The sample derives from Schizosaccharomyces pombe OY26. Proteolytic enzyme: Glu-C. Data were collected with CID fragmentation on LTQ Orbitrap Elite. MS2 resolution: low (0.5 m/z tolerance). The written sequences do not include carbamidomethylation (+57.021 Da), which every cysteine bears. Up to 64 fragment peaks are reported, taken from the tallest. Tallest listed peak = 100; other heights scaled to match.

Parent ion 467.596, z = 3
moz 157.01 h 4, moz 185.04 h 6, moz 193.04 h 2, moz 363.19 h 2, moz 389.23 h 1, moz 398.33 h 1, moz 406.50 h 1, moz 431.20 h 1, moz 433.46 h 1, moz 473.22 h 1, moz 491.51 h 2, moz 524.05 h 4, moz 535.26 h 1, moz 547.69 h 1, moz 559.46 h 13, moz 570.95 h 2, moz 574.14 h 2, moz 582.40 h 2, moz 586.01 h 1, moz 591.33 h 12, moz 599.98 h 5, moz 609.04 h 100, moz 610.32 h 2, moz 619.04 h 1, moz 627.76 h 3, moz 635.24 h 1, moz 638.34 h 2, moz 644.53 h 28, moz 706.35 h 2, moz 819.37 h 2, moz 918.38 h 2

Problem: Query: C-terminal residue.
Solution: Glutamate (E)

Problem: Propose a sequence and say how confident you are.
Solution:
1. LAVAKVLNKGDSGE 99%

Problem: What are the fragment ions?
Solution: a2 at 157.01, b2 at 185.04, y10(2+) at 524.05, y11(2+) at 559.46, y6-H2O at 574.14, b6 at 582.40, y12-H2O(2+) at 599.98, y12(2+) at 609.04, b13(2+) at 627.76, y13(2+) at 644.53, y8 at 819.37

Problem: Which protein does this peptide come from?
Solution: 26S proteasome regulatory subunit 8 homolog (let1, P41836), residues 382 to 395.

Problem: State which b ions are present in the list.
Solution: b2, b6 and b13.